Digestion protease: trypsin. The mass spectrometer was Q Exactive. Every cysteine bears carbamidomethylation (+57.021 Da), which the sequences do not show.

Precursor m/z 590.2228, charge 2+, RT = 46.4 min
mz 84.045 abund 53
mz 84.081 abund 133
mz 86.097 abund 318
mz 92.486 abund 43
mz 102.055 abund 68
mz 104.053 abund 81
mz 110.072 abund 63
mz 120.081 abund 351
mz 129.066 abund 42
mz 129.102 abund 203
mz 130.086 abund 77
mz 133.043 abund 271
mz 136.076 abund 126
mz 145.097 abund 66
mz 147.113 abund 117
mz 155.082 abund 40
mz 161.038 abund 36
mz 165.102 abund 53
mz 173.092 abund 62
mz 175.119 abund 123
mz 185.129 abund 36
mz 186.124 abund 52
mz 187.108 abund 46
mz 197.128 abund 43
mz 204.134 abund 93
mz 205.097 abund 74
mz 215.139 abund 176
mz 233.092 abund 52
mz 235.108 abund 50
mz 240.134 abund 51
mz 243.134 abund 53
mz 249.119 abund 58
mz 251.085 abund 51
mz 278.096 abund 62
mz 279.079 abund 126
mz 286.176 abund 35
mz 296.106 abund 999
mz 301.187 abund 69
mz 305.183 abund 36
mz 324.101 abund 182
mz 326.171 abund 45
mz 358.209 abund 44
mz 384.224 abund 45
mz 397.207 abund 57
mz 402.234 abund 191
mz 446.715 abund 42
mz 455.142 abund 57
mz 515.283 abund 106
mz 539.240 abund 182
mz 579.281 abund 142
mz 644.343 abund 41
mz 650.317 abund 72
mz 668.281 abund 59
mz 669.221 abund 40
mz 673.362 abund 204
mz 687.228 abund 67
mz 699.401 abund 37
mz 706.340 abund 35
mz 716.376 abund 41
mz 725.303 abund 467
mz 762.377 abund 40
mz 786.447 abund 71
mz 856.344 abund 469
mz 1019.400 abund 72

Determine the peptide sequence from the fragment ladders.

The precursor is at m/z 590.2228, its charge is 2+, and its neutral mass is 1178.431 Da.

Here is the y series, read from the C-terminus and starting from water plus a proton (19.018):
y1 175.119: +156.101 = R
y(n) 539.240: +364.121 = a gap, left open
y(n) 668.281: +129.041 = E
y(n) 725.303: +57.022 = G
y(n) 856.344: +131.041 = M
y(n) 1019.400: +163.056 = Y
MH+ minus the last y ion: 160.04 = C(+57.02)

The b ladder begins at 1.007 (a proton) and is read from the N-terminus:
b2 324.101: +323.094 = a mass that would fit C(+57.02) + Y
b3 455.142: +131.041 = M

Reading, N- to C-terminus: CYMGE{364.121}R (unresolved stretches are given as masses).

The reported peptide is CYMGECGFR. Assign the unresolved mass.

364.121: C[Carbamidomethyl]GF, 364.121 by calculation
The peptide's calculated mass is 1178.431 Da.

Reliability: almost certain, 99%
Matched peaks: E-18 immonium = 84.045, E immonium = 102.055, M immonium = 104.053, F immonium = 120.081, a1 = 133.043, Y immonium = 136.076, y1 = 175.119, internal GF = 205.097, a2 = 296.106, b2 = 324.101, b3 = 455.142, y4 = 539.240, y5 = 668.281, y6 = 725.303, y7 = 856.344, y8 = 1019.400